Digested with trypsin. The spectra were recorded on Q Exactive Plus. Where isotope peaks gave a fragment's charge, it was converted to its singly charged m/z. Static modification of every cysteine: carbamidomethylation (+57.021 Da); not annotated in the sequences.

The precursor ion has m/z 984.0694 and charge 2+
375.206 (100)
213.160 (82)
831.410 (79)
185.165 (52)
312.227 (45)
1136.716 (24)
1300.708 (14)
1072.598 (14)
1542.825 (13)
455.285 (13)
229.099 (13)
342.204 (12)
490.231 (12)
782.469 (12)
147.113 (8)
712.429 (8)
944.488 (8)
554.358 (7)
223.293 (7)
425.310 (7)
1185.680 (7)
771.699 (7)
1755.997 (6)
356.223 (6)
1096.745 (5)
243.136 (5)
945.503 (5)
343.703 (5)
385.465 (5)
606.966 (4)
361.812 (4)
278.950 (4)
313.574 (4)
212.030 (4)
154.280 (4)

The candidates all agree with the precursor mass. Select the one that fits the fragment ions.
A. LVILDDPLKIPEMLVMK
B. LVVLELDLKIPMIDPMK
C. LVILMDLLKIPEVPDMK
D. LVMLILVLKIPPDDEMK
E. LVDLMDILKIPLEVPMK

Choice B (LVVLELDLKIPMIDPMK).

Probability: 99%
Matched peaks: y3 (375.206), b2 (213.160), y7 (831.410), a2 (185.165), b3 (312.227), b10 (1136.716), y11 (1300.708), y9 (1072.598), y13 (1542.825), int VLEL (455.285), int PM (229.099), int VLE (342.204), y4 (490.231), b7 (782.469), y1 (147.113), y8 (944.488), b5 (554.358), b4 (425.310), y10 (1185.680), int LE (243.136)